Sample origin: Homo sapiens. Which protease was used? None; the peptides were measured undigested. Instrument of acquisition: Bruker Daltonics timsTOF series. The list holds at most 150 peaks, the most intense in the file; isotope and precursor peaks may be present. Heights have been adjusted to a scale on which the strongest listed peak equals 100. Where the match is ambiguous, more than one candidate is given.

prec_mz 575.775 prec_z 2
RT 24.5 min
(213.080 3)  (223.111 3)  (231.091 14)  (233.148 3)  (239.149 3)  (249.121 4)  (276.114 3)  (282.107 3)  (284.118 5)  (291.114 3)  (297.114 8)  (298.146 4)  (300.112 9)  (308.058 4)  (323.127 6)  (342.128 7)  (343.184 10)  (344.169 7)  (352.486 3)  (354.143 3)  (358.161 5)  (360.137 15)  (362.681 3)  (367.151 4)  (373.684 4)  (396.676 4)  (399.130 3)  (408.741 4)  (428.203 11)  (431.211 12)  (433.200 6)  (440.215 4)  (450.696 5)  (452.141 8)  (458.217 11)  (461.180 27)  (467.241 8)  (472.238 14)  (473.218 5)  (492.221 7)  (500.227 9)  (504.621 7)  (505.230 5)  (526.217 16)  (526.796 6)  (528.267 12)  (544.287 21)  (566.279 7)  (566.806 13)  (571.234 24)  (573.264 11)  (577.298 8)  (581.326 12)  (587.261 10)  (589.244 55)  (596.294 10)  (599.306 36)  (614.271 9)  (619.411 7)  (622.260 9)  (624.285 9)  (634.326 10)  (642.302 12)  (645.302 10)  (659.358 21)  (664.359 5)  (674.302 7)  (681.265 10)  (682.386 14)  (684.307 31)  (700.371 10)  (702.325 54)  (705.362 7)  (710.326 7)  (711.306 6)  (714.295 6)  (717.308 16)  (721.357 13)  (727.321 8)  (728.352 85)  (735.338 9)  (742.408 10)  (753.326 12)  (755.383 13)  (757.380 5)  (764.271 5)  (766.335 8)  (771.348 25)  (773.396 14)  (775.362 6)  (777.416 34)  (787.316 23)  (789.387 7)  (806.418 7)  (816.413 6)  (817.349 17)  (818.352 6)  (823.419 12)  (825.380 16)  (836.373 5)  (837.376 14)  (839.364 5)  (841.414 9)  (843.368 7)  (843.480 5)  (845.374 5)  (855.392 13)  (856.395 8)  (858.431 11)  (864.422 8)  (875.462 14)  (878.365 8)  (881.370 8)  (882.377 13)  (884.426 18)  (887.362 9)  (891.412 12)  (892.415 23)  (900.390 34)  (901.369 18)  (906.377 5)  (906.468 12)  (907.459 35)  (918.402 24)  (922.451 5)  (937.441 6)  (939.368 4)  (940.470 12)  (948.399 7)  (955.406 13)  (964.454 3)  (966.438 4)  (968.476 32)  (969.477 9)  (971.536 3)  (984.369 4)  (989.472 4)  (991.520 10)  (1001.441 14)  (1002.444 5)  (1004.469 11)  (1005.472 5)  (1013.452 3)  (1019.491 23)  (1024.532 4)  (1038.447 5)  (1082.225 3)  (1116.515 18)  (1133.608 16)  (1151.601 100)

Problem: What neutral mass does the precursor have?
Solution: It comes to 1149.535 Da, via (m/z − 1.00728) × 2.

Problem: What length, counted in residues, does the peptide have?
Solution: A total of 10 residues.

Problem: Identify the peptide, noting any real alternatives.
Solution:
1) TEETQIDTTL (confidence 99%)

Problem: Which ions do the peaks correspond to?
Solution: [(233.148, "y2"), (231.091, "b2"), (360.137, "b3"), (461.180, "b4"), (589.244, "b5"), (702.325, "b6"), (817.349, "b7"), (918.402, "b8"), (431.211, "y4-18"), (544.287, "y5-18"), (773.396, "y7-18"), (213.080, "b2-18"), (342.128, "b3-18"), (571.234, "b5-18"), (684.307, "b6-18"), (900.390, "b8-18"), (901.369, "b8-17"), (1001.441, "b9-18"), (458.217, "internal-TQID"), (472.238, "internal-ETQI"), (818.352, "b7+i"), (1002.444, "b9-18+i")]

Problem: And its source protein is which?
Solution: Integrin beta-4 (ITGB4, P16144), residues 87 to 96.

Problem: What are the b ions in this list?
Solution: b2, b3, b4, b5, b6, b7 and b8.

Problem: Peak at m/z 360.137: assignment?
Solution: Identity of m/z 360.137: b3 - the first 3 residues (TEE), charge 1+.